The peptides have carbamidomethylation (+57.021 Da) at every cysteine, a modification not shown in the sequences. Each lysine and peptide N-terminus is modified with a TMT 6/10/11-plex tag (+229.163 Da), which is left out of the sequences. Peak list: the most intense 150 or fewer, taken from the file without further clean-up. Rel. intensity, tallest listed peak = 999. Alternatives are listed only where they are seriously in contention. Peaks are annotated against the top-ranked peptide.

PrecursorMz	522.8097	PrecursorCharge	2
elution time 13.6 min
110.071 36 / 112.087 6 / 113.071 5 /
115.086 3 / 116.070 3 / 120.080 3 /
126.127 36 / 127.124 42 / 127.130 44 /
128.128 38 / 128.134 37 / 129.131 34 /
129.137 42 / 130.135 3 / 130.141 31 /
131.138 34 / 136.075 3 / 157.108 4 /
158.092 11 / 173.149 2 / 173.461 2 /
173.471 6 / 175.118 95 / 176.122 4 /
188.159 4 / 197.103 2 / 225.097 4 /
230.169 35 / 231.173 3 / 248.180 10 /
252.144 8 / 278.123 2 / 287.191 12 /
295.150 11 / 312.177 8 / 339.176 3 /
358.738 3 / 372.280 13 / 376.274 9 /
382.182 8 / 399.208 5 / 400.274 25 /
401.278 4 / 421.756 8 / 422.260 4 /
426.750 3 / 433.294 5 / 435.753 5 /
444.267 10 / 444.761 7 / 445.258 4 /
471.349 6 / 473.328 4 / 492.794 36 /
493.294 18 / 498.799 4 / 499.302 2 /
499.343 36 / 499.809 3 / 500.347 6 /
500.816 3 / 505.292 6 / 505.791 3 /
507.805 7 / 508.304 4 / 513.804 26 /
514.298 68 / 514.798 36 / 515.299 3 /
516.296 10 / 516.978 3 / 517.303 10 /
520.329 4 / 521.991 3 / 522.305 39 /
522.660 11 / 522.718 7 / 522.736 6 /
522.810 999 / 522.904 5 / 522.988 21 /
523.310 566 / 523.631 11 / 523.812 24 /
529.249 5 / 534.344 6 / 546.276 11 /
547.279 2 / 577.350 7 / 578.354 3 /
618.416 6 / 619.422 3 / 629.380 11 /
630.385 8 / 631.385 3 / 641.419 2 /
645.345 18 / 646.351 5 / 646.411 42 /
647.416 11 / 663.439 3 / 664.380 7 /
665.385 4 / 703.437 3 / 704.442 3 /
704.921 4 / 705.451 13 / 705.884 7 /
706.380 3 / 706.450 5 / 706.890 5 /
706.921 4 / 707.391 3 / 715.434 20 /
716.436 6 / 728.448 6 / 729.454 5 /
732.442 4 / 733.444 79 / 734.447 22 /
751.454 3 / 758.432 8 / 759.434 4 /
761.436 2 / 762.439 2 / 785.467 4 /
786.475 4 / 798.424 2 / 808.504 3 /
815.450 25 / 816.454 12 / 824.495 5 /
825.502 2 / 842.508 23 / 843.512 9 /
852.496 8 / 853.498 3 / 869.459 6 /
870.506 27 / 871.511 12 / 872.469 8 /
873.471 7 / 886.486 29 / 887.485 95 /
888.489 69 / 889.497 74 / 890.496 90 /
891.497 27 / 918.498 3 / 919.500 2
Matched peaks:
- 110.071: imm H
- 112.087: imm R-NH3
- 120.080: imm F
- 126.127: reporter ion
- 127.124: reporter ion
- 127.130: reporter ion
- 128.128: reporter ion
- 128.134: reporter ion
- 129.131: reporter ion
- 129.137: reporter ion
- 130.135: reporter ion
- 130.141: reporter ion
- 131.138: reporter ion
- 157.108: y1-H2O
- 158.092: y1-NH3
- 175.118: y1
- 176.122: y1 M+1
- 197.103: int(SH-CO)
- 225.097: int(SH)
- 230.169: whole tag
- 231.173: whole tag M+1
- 287.191: b1
- 295.150: y2-NH3
- 312.177: y2
- 372.280: a2
- 382.182: y3-NH3
- 399.208: y3
- 400.274: b2
- 401.278: b2 M+1
- 426.750: b6-H2O²⁺
- 435.753: b6²⁺
- 471.349: a3
- 499.343: b3
- 500.347: b3 M+1
- 513.804: prec-H2O²⁺
- 514.298: prec-NH3²⁺
- 514.798: prec-NH3²⁺ M+1
- 515.299: prec-NH3²⁺ M+2
- 522.810: prec²⁺
- 523.310: prec²⁺ M+1
- 523.812: prec²⁺ M+2
- 529.249: y4-NH3
- 546.276: y4
- 547.279: y4 M+1
- 618.416: a4
- 619.422: a4 M+1
- 645.345: y5
- 646.351: y5 M+1
- 646.411: b4
- 647.416: b4 M+1
- 705.451: a5
- 706.450: a5 M+1
- 715.434: b5-H2O
- 716.436: b5-H2O M+1
- 733.444: b5
- 734.447: b5 M+1
- 758.432: y6
- 759.434: y6 M+1
- 842.508: a6
- 843.512: a6 M+1
- 852.496: b6-H2O
- 853.498: b6-H2O M+1
- 870.506: b6
- 871.511: b6 M+1
Call: GIVFSHR
Confidence in the match: almost certain, 99%
Alternative assignments: -
Modified residues: only the fixed ones
Elemental formula: C45[13C]4H78N13[15N]O11
Theoretical neutral mass: 1043.6079 Da
Intensity explained: 75%
Backbone bonds with an ion: 6 of 6
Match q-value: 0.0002
Taxon: Chaetomium thermophilum
Observed mass: 1043.605 Da
Residues whose order the peaks leave open: none

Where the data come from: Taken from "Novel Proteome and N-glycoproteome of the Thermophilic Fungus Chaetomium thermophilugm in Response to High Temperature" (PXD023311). Derived from Thermochaetoides thermophila. Recorded for this sample: strain: CGMCC 3.17990; material: mycelium; medium: CCM medium; time: 3 days growth; temperature: 30, 50 and 55 °C mixed in one TMT set; fraction: 14. Protease: trypsin. Run on Q Exactive Plus, fragmented with HCD.